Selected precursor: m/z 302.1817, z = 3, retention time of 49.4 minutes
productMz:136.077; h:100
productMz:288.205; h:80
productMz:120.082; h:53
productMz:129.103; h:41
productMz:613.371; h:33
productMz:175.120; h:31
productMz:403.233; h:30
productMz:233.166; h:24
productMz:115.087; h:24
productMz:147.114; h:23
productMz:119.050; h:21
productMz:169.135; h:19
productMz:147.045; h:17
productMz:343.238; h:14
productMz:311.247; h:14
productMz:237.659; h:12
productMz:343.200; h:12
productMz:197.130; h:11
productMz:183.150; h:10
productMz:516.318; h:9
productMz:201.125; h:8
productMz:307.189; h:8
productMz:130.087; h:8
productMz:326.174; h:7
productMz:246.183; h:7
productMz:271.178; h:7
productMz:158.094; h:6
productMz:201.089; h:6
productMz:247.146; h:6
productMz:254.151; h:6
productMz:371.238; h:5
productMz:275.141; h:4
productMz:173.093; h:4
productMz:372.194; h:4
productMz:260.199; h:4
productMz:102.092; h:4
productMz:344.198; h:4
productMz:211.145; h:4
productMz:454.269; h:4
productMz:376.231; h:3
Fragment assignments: 136.077 (immonium Y), 158.094 (y1-NH3), 175.120 (y1), 183.150 (int(PL-CO)), 211.145 (int(PL)), 271.178 (y2-NH3), 275.141 (b2-NH3), 288.205 (y2), 307.189 (y5 2+), 326.174 (int(PLD)), 371.238 (y6 2+), 372.194 (b3-NH3), 403.233 (y3), 454.269 (int(KPLD)), 516.318 (y4), 613.371 (y5)
Matches: {"YKPLDLR": "99%"}
Mods: none; Error: +6.0 ppm; Explained intensity: 50%; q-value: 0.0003; Species: Bombyx mori; Precursor neutral mass: 903.523 Da

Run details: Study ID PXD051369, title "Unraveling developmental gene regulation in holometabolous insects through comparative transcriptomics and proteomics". Sample from Bombyx mori. Recorded for this sample: material: whole animal; time: egg, freshly laid (white); stage: egg. Proteolytic enzyme: trypsin. Instrument = Orbitrap Exploris 480; fragmentation = HCD.